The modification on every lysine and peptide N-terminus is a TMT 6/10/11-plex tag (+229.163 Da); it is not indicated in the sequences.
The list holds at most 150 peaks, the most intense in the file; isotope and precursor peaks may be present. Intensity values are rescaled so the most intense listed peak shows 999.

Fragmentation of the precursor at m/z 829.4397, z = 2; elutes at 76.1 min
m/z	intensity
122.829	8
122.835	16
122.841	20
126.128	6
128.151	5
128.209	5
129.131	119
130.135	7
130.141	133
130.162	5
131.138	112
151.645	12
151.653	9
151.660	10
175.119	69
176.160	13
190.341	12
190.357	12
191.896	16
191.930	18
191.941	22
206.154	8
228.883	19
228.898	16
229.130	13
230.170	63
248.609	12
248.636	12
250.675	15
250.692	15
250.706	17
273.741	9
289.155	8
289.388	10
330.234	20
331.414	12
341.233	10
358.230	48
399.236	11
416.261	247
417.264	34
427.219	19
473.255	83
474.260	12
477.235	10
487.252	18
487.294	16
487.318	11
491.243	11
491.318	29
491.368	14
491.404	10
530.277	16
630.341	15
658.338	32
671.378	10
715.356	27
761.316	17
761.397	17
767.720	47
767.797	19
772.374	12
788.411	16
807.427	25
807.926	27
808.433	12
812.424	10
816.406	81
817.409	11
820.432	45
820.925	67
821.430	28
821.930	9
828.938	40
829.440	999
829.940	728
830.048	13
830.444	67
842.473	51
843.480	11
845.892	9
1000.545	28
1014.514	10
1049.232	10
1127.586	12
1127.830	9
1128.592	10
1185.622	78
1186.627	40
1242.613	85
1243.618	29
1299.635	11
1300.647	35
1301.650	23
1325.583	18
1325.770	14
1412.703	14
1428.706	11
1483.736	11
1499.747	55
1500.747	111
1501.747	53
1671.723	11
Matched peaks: 175.119 is y1 | 416.261 is y4 | 842.473 is y8 | 1000.545 is y10 | 1185.622 is y12 | 1300.647 is y13 | 358.230 is b1 | 473.255 is b2 | 530.277 is b3 | 658.338 is b4 | 715.356 is b5 | 816.406 is b6 | 1014.514 is b8 | 1127.586 is b9 | 1242.613 is b10 | 1299.635 is b11 | 229.130 is y2-NH3 | 399.236 is y4-NH3 | 330.234 is a1 | 630.341 is a4 | 788.411 is a6 | 820.432 is prec-H2O++ | 820.925 is prec-NH3++ | 829.440 is prec++ | 427.219 is int(PTLD) | 230.170 is intact tag | 126.128 is reporter ion | 129.131 is reporter ion | 130.135 is reporter ion | 130.141 is reporter ion | 131.138 is reporter ion | 417.264 is y4 isotope | 474.260 is b2 isotope | 817.409 is b6 isotope | 821.430 is prec-NH3++ isotope | 821.930 is prec-NH3++ 2nd isotope | 829.940 is prec++ isotope | 830.444 is prec++ 2nd isotope | 843.480 is y8 isotope | 1128.592 is b9 isotope | 1186.627 is y12 isotope | 1243.618 is b10 isotope | 1301.650 is y13 isotope
First choice: QDGQGTPTLDGLAR (secure)
Modified residues: only the fixed ones
Chemical formula: C66[13C]4H117N20[15N]O25
Theoretical neutral mass: 1656.8634 Da
Precursor error: +0.9 ppm
Bonds covered: 11 of 13
Residues whose order the peaks leave open: P7-T8, L12-A13

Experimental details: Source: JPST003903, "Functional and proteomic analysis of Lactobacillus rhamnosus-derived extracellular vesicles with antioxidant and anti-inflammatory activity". Species sampled: Lacticaseibacillus rhamnosus. Recorded for this sample: strain: BS-Pro-8 (KCTC 15876BP); material: bacterial vesicles (extracellular vesicles and cell-derived vesicles, pooled); method: TMT 6-plex, nano-LC C18, Orbitrap Exploris 480; tmt channels: extracellular vesicles and cell-derived vesicles. Enzyme: trypsin. Which fragmentation method? HCD.